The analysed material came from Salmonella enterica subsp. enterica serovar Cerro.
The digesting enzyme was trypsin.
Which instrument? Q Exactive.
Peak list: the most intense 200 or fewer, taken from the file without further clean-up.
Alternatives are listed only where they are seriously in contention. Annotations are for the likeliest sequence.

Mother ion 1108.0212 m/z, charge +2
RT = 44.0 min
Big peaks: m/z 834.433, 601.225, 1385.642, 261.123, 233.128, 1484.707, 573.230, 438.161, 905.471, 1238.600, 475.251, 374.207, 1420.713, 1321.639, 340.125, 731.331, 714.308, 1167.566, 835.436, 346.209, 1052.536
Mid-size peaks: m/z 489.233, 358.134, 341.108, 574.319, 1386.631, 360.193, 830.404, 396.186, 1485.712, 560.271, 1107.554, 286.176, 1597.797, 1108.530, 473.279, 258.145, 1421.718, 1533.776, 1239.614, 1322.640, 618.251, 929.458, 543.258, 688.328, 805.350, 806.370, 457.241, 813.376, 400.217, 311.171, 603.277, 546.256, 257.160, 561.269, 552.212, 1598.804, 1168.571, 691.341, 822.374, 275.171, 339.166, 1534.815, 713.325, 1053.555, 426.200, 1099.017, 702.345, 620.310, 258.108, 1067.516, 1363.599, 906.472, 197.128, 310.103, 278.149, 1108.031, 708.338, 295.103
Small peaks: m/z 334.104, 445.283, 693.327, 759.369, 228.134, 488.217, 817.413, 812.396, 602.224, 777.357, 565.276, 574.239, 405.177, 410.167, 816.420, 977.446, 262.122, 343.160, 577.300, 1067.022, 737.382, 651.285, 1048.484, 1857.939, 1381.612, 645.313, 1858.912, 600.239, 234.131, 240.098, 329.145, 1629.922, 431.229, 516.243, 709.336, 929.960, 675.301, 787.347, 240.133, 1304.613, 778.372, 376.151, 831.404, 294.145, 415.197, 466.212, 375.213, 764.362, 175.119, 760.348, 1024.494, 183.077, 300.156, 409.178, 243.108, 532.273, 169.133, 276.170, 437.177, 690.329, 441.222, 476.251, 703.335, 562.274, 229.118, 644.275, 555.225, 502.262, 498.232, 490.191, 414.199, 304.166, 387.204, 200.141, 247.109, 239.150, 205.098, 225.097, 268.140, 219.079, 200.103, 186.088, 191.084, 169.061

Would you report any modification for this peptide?
Yes: oxidation on M9.

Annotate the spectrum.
[(275.171, "y2 +QK"), (346.209, "y3 +A"), (475.251, "y4 +E"), (574.319, "y5 +V"), (737.382, "y6 +Y"), (834.433, "y7 +P"), (905.471, "y8 +A"), (1052.536, "y9 +F"), (1167.566, "y10 +D"), (1238.600, "y11 +A"), (1385.642, "y12 +M[Oxidation]"), (693.327, "y12 2+"), (1484.707, "y13 +V"), (1597.797, "y14 +L"), (929.458, "y16 2+ +PY"), (186.088, "b2 +QG"), (243.108, "b3 +G"), (358.134, "b4 +D"), (618.251, "b6 +PY"), (731.331, "b7 +L"), (830.404, "b8 +V"), (977.446, "b9 +M[Oxidation]"), (1048.484, "b10 +A"), (1381.612, "b13 +DFA"), (257.160, "y2-H2O"), (258.145, "y2-NH3"), (457.241, "y4-H2O"), (816.420, "y7-H2O"), (817.413, "y7-NH3"), (1321.639, "y12-CH4SO"), (1420.713, "y13-CH4SO"), (169.061, "b2-NH3"), (225.097, "b3-H2O"), (340.125, "b4-H2O"), (341.108, "b4-NH3"), (437.177, "b5-H2O"), (438.161, "b5-NH3"), (600.239, "b6-H2O"), (601.225, "b6-NH3"), (713.325, "b7-H2O"), (714.308, "b7-NH3"), (812.396, "b8-H2O"), (813.376, "b8-NH3"), (1363.599, "b13-H2O"), (1099.017, "parent-H2O 2+"), (191.084, "internal M[Oxidation]A-CO"), (200.103, "internal AQ"), (219.079, "internal M[Oxidation]A"), (229.118, "internal VE"), (233.128, "internal PY-CO"), (247.109, "internal VM[Oxidation]"), (261.123, "internal PY"), (300.156, "internal VEA"), (329.145, "internal EAQ"), (334.104, "internal M[Oxidation]AD"), (360.193, "internal LVM[Oxidation]"), (374.207, "internal PYL"), (376.151, "internal DPY"), (405.177, "internal ADFA"), (431.229, "internal LVM[Oxidation]A"), (489.233, "internal DPYL"), (560.271, "internal PYVEA"), (620.310, "internal PYLVM[Oxidation]"), (688.328, "internal PYVEAQ"), (234.131, "internal PY-CO isotope"), (375.213, "internal PYL isotope"), (476.251, "y4 isotope"), (602.224, "b6-NH3 isotope"), (831.404, "b8 isotope"), (835.436, "y7 isotope"), (906.472, "y8 isotope"), (929.960, "y16 2+ isotope"), (1168.571, "y10 isotope"), (1239.614, "y11 isotope"), (1322.640, "y12-CH4SO isotope"), (1421.718, "y13-CH4SO isotope"), (1485.712, "y13 isotope"), (1598.804, "y14 isotope")]

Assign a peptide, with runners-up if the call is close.
QGGDPYLVM[Oxidation]ADFAPYVEAQK, almost certain, 99%

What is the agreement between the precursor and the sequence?
theoretical_mz=1108.0224; error=-1.1 ppm.

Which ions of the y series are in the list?
y2, y3, y4, y5, y6, y7, y8, y9, y10, y11, y12, y13, y14 and y16.